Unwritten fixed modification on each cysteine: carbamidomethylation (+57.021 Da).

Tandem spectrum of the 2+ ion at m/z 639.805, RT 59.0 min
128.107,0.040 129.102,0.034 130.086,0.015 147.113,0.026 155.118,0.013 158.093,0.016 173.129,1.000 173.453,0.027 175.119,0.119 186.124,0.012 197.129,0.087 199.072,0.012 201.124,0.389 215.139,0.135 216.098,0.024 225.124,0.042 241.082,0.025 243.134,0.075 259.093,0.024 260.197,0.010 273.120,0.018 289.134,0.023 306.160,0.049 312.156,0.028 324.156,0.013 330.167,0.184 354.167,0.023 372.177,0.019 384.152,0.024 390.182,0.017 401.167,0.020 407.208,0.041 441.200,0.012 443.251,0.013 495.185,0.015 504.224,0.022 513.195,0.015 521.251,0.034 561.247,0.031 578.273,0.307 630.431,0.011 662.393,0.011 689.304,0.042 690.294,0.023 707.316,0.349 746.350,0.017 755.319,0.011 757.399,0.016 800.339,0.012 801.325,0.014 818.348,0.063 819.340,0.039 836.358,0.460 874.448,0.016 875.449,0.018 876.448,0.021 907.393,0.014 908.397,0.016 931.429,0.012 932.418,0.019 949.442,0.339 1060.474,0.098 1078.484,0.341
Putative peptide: SIELEEGNTMR
Reliability: tentative
Not ruled out: SIEIEEGNTMR - tentative
I/L variants: identical fragment masses.
What each peak is, assuming the first: {"y1-NH3+": 158.093, "a2+": 173.129, "y1+": 175.119, "b2+": 201.124, "internal IE-CO": 215.139, "internal NT": 216.098, "internal IE-H2O": 225.124, "internal EE-H2O": 241.082, "internal IE": 243.134, "internal EE": 259.093, "internal GNT": 273.120, "y2-NH3+": 289.134, "y2+": 306.160, "b3-H2O+": 312.156, "b3+": 330.167, "internal ELE-H2O": 354.167, "internal ELE": 372.177, "y3-NH3+": 390.182, "y3+": 407.208, "b4+": 443.251, "y4-NH3+": 504.224, "y4+": 521.251, "y5-NH3+": 561.247, "y5+": 578.273, "y6-H2O+": 689.304, "y6-NH3+": 690.294, "y6+": 707.316, "y7-H2O+": 818.348, "y7-NH3+": 819.340, "y7+": 836.358, "y8-H2O+": 931.429, "y8-NH3+": 932.418, "y8+": 949.442, "y9-H2O+": 1060.474, "y9+": 1078.484}

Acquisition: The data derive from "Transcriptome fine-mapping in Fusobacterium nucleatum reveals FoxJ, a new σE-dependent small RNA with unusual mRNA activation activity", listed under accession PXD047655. Source species: Fusobacterium nucleatum subsp. nucleatum ATCC 23726. Conditions of this sample: strain: ATCC 23726; material: cells; genome: NZ_CP028109.1. The proteins were cleaved with trypsin. Fragmentation was carried out by HCD, with Orbitrap Fusion as the instrument.